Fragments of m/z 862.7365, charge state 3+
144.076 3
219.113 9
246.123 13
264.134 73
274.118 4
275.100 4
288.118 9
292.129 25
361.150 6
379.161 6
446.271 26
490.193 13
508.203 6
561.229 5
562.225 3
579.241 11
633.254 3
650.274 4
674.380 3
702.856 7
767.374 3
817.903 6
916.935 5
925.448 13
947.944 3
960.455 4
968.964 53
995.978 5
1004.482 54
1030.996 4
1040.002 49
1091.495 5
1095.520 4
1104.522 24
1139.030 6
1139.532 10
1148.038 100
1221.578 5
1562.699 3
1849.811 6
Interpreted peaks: 446.271 is y4+ | 674.380 is y6+ | 702.856 is y12++ | 767.374 is y13++ | 817.903 is y14++ | 925.448 is y16++ | 968.964 is y17++ | 1004.482 is y18++ | 1040.002 is y19++ | 1104.522 is y20++ | 1148.038 is y21++ | 1221.578 is y22++ | 292.129 is b2+ | 379.161 is b3+ | 508.203 is b4+ | 579.241 is b5+ | 650.274 is b6+ | 916.935 is y16-NH3++ | 960.455 is y17-NH3++ | 1030.996 is y19-H2O++ | 1095.520 is y20-H2O++ | 1139.030 is y21-H2O++ | 1139.532 is y21-NH3++ | 274.118 is b2-H2O+ | 361.150 is b3-H2O+ | 490.193 is b4-H2O+ | 561.229 is b5-H2O+ | 264.134 is a2+ | 288.118 is int SEA
Peptide candidates:
  [+57.0215]-SFSEAASQSTESTERQELDSARL (75%)
Precursor neutral mass: 2585.188 Da

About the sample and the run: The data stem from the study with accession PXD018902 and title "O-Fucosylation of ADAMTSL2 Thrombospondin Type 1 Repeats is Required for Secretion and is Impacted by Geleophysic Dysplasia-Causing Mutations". The sample was obtained from Mus musculus. The study maps glycan modifications on the thrombospondin type 1 repeats of ADAMTSL2, including O-fucosylation, glucose-fucose elongation, C-mannosylation and N-glycosylation. Recombinant mouse ADAMTSL2 (wild type or the geleophysic dysplasia mutant S641L) was expressed in HEK293T cells, purified and digested with trypsin or chymotrypsin for glycopeptide mass spectrometry. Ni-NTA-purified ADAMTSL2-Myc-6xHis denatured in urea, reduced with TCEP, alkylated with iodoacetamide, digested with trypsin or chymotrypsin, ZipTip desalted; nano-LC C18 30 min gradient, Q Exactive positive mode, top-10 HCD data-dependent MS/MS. The sample: strain: HEK293T (expression host); material: purified recombinant ADAMTSL2-Myc-6xHis protein. Digestion of the proteins employed chymotrypsin. MS/MS on Q Exactive, fragmentation by HCD.